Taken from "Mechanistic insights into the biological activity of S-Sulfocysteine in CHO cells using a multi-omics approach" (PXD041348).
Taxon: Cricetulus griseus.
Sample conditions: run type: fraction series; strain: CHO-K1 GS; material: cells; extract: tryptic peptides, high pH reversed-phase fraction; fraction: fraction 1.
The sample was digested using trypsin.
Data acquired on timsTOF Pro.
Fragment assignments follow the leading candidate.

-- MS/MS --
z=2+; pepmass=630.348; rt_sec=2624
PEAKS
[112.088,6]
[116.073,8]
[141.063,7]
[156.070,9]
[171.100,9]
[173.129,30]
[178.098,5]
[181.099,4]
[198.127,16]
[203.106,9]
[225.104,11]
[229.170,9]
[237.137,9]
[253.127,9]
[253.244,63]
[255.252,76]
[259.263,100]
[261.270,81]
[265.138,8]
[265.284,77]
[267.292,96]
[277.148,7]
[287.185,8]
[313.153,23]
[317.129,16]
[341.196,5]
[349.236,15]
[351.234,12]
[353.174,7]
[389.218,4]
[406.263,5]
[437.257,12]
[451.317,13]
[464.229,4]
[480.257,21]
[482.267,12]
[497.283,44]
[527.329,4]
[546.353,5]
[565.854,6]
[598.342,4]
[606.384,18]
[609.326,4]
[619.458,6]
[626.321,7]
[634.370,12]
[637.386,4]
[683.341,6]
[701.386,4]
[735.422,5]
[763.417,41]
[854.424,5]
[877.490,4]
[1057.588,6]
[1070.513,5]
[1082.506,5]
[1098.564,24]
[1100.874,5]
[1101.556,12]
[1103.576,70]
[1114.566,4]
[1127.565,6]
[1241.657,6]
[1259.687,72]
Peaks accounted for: 497.283 is y4; 626.321 is y5 +E; 854.424 is y7 +VE; 406.263 is b1 +(tmtpro)-T; 634.370 is b3 +VE; 763.417 is b4 +E; 480.257 is y4-NH3; 606.384 is a3; 735.422 is a4; 1259.687 is p; 112.088 is immonium R-NH3
Peptide: (tmtpro)-TVEEPPQR
Chance of being right: 90%
Other contenders: n/a
Modifications: a TMTpro tag on the N-terminus; Molecular formula: C48[13C]7H91N13[15N]2O18; Calculated mass: 1258.6842 Da; Bonds covered: 3 of 7; Measured neutral mass: 1258.681 Da; Order taken from the database: V2-E3, P5-R8